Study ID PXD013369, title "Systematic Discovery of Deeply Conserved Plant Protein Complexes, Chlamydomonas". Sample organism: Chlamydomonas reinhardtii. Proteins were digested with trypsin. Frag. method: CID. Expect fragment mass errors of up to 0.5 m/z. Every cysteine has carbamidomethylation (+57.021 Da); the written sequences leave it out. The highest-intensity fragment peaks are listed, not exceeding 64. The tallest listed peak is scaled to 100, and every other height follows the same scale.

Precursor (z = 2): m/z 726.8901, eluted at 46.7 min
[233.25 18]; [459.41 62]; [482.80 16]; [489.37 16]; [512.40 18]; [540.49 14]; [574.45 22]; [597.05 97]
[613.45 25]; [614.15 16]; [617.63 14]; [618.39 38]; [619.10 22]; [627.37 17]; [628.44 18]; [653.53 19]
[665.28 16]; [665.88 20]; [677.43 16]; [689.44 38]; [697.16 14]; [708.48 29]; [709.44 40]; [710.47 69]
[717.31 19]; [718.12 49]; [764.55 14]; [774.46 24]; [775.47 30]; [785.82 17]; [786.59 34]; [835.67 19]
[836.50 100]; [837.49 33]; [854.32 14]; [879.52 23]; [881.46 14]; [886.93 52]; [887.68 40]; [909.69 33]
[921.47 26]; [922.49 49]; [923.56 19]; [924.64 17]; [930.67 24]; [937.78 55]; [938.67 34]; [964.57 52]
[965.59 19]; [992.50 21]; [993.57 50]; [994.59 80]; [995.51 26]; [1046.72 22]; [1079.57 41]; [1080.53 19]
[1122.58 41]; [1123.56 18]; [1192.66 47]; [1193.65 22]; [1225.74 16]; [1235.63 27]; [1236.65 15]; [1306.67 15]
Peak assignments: {"459.41": "y5", "574.45": "y6 +D", "689.44": "y7 +D", "836.50": "y8 +F", "964.57": "y9 +K", "482.80": "y9^2", "1079.57": "y10 +D", "540.49": "y10^2", "1192.66": "y11 +L", "597.05": "y11^2", "653.53": "y12^2 +I", "489.37": "b4", "764.55": "b6 +KF", "879.52": "b7 +D", "994.59": "b8 +D", "1122.58": "b10 +AG", "1235.63": "b11 +I", "618.39": "b11^2", "1306.67": "b12 +A", "233.25": "a2", "718.12": "precursor-H2O^2", "837.49": "y8+i", "965.59": "y9+i", "995.51": "b8+i", "1080.53": "y10+i", "1123.56": "b10+i", "1193.65": "y11+i", "1236.65": "b11+i"}
Candidate: FILDKFDDAGIAK (prob. 99%)
Modifications: none; Molecular formula: C68H105N15O20; Calculated monoisotopic mass: 1451.7660 Da; Precursor error: -0.3 ppm; Intensity explained: 50%; Bonds covered: 11 of 12; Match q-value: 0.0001; From protein: non-specific serine/threonine protein kinase (CHLRE_11g467568v5, A0A2K3D7A2)